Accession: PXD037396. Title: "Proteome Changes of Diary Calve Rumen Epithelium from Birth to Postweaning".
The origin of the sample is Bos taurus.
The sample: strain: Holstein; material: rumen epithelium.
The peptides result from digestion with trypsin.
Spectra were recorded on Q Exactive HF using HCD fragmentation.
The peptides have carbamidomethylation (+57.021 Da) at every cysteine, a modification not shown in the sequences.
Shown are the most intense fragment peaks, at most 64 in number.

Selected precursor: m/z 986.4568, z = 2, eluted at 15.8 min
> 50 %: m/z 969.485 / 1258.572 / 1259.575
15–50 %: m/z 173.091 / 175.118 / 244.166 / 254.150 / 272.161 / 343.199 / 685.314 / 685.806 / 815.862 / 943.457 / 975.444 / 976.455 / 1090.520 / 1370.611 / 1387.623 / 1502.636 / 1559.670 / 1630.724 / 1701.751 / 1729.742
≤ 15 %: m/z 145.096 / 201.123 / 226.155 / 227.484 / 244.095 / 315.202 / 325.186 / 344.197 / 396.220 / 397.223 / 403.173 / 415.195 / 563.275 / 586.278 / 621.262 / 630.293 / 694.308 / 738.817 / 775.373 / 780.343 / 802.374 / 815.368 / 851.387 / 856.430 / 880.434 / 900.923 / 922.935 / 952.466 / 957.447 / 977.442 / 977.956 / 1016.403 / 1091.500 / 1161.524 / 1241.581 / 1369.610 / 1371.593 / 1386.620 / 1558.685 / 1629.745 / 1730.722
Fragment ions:
- 244.166: y2 +PK
- 775.373: y6
- 975.444: y8 +AE
- 1161.524: y10 +AD
- 1258.572: y11 +P
- 1386.620: y12 +Q
- 1558.685: y14 +GD
- 1629.745: y15 +A
- 815.368: y15^2
- 173.091: b2 +AT
- 272.161: b3 +V
- 343.199: b4 +A
- 586.278: b7 +AGD
- 226.155: y2-H2O
- 957.447: y8-H2O
- 1369.610: y12-NH3
- 685.314: y12-NH3^2
- 254.150: b3-H2O
- 325.186: b4-H2O
- 396.220: b5-H2O
- 145.096: a2
- 315.202: a4
- 977.442: parent-H2O^2
- 977.956: parent-NH3^2
- 815.862: y15^2 iso1
- 976.455: y8 iso1
- 1259.575: y11 iso1
- 1370.611: y12-NH3 iso1
- 1387.623: y12 iso1
Proposed peptides:
1. ATVAAGDQPADAEMRDEPK, 99%
Formula: C80H130N24O32S
Calculated mass: 1970.9004 Da
Intensity explained: 53%
Cleavages seen: 10 of 18
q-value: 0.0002
Source protein: Peptidyl-prolyl cis-trans isomerase FKBP4 (FKBP4, Q9TRY0)
Protein positions: 427-445
Order not shown by the fragments: A1-T2, G6-D7, A10-D11, A12-E13, M14-E17, P18-K19